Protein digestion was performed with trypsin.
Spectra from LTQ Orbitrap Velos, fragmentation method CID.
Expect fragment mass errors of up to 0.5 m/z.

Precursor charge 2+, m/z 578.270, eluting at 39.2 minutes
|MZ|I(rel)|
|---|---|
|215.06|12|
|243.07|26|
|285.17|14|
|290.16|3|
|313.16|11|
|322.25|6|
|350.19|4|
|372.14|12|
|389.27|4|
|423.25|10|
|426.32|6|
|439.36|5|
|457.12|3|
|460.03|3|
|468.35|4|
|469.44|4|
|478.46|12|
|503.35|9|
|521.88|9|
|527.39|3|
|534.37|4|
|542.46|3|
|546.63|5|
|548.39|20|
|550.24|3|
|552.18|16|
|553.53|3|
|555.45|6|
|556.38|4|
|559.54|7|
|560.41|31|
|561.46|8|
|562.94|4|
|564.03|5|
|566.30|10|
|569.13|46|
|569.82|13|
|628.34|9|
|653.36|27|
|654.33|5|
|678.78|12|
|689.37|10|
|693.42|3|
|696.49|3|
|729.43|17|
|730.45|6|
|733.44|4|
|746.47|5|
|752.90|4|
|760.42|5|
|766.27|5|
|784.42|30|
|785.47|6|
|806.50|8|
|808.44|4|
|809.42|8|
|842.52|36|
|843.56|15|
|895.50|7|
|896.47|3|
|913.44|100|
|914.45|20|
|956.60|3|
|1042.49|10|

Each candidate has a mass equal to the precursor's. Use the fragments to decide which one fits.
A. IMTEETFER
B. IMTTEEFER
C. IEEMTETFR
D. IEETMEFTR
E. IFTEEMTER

C - IEEMTETFR. Series b and y, matched ions: 3 for A, 3 for B, 13 for C, 10 for D and 3 for E.

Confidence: 99%
Peak assignments: 215.06 (a2), 243.07 (b2), 322.25 (y2), 372.14 (b3), 423.25 (y3), 503.35 (b4), 521.88 (y8^2+), 534.37 (y4-18), 552.18 (y4), 569.13 (prec-18^2+), 653.36 (y5), 654.33 (y5 iso1), 733.44 (b6), 784.42 (y6), 785.47 (y6 iso1), 895.50 (y7-18), 913.44 (y7), 914.45 (y7 iso1), 1042.49 (y8)